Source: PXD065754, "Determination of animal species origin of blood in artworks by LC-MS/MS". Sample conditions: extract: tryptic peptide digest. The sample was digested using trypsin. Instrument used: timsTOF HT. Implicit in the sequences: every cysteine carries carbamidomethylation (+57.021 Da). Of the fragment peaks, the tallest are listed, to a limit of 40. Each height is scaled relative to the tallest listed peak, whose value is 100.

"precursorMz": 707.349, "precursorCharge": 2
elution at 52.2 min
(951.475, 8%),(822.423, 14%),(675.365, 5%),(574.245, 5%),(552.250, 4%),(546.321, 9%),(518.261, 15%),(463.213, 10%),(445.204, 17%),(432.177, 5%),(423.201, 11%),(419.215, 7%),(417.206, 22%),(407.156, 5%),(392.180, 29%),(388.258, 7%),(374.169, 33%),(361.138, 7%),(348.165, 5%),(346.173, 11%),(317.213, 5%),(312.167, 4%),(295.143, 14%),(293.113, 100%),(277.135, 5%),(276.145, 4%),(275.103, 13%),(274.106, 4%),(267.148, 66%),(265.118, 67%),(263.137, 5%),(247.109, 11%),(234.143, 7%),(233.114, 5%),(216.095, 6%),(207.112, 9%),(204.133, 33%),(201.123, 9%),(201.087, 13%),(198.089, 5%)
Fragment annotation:
204.133 y_2 +GK
317.213 y_3 +L
388.258 y_4 +A
546.321 y_6 +AS
675.365 y_7 +E
822.423 y_8 +F
951.475 y_9 +Q[Deamidated]
293.113 b_2 +EY
392.180 b_3 +V
463.213 b_4 +A
275.103 b_2-H2O
374.169 b_3-H2O
445.204 b_4-H2O
574.245 b_5-H2O
265.118 a_2
201.087 AQ[Deamidated] internal
263.137 YV internal
Call: EYVAQ[Deamidated]FEASALGK
Match probability: 99%
Runners-up: none found
PTMs: deamidation on Q5
Chemical formula: C64H96N14O22
Theoretical neutral mass: 1412.6824 Da
Explained intensity: 61%
Backbone bonds with an ion: 9 of 12
Stretches of unproven order: E1-Y2, A8-S9, G12-K13